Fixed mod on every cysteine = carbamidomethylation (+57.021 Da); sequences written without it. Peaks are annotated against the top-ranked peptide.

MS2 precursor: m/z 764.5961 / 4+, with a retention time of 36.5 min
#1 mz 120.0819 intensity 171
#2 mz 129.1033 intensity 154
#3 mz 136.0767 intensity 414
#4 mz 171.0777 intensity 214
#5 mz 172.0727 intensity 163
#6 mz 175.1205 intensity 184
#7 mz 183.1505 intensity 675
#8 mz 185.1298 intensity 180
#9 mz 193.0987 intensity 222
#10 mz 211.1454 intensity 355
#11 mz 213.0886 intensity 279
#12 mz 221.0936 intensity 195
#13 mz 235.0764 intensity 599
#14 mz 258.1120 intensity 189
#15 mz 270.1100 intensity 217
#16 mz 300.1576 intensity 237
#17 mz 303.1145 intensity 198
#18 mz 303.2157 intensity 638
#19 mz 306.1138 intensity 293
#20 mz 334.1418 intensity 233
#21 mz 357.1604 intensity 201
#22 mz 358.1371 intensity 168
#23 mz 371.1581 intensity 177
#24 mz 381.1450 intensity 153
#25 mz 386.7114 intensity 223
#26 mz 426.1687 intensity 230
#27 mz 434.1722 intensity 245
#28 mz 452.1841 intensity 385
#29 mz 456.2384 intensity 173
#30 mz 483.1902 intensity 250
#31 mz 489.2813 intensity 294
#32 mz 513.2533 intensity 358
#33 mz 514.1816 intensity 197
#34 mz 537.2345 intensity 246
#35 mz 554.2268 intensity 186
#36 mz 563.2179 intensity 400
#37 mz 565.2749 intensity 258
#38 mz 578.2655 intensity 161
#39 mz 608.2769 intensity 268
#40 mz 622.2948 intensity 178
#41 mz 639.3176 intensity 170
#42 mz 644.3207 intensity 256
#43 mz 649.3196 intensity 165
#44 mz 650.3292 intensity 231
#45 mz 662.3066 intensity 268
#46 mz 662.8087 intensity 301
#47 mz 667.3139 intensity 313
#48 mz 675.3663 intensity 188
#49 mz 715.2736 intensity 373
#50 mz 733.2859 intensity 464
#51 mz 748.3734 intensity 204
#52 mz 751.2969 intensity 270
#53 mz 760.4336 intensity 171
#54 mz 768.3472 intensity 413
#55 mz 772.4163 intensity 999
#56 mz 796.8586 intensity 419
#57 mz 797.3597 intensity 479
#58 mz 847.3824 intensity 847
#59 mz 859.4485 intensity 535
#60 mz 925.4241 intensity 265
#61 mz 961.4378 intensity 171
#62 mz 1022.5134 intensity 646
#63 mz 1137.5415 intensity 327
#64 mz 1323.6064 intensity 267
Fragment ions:
y(1)-H2O 129.1033
imm(Y) 136.0767
b(2)-CH4SO 171.0777
int NG 172.0727
int PI-CO 183.1505
int PI 211.1454
int PD 213.0886
b(2) 235.0764
int QE 258.1120
int GPD 270.1100
int MNG 303.1145
y(2) 303.2157
b(3) 306.1138
int TGPD 371.1581
y(6)^2 386.7114
b(4) 434.1722
y(4) 489.2813
int PIMNG 513.2533
int PDGED 514.1816
b(5) 563.2179
y(11)^2 662.3066
y(11)^2 isotope 662.8087
y(5) 675.3663
b(7)-H2O 733.2859
b(7) 751.2969
y(13)^2 768.3472
y(6) 772.4163
y(14)^2 796.8586
y(14)^2 isotope 797.3597
y(15)^2 847.3824
y(7) 859.4485
y(17)^2 925.4241
b(9) 961.4378
y(8) 1022.5134
y(9) 1137.5415
y(11) 1323.6064
Assignment: M[Oxidation]SAQESTPIMNGVTGPDGEDYSPWADRK
Assignment confidence: high, 99%
Mods: oxidation on M1
Chemical formula: C128H195N35O48S2
Precursor mass error: +7.1 ppm
Intensity explained: 68%
Bond coverage: 18 of 27
Neutral mass: 3054.355 Da
Order not fixed by the main ion series: M1-S2, S6-T7, P8-I9, M10-N11, G12-V13, P16-D17, G18-E19, A25-D26, R27-K28

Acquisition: The sample was prepared from Homo sapiens. The protein sample was treated with trypsin for digestion. The spectra were recorded with HCD fragmentation.